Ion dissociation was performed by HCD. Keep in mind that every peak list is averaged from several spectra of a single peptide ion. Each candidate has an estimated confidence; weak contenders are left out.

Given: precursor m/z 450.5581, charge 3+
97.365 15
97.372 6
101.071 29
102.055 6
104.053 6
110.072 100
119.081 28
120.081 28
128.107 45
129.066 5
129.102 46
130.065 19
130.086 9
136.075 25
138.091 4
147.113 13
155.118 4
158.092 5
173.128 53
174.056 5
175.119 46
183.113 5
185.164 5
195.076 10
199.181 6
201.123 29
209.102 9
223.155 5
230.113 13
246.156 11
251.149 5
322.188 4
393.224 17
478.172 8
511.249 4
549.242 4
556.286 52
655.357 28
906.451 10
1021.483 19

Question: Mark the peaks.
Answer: 101.071 is immonium Q, 110.072 is immonium H, 120.081 is immonium F, 136.075 is immonium Y, 158.092 is y1-NH3, 173.128 is a2, 175.119 is y1, 183.113 is b2-H2O, 201.123 is b2, 230.113 is TQ internal, 246.156 is y2, 393.224 is y3, 511.249 is y9^2+, 556.286 is y4, 655.357 is y5, 906.451 is y8, 1021.483 is y9

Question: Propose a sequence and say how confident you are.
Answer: VTQN(deam)GGHVYFAR
Confidence: 99%

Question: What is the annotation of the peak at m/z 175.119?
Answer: m/z 175.119: y1, the last residue (R), charge 1+.

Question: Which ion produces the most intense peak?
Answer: m/z 110.072 is identified as immonium H, representing the immonium ion of histidine.

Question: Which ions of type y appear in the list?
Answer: y1, y2, y3, y4, y5, y8 and y9.

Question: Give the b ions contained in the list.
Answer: b2.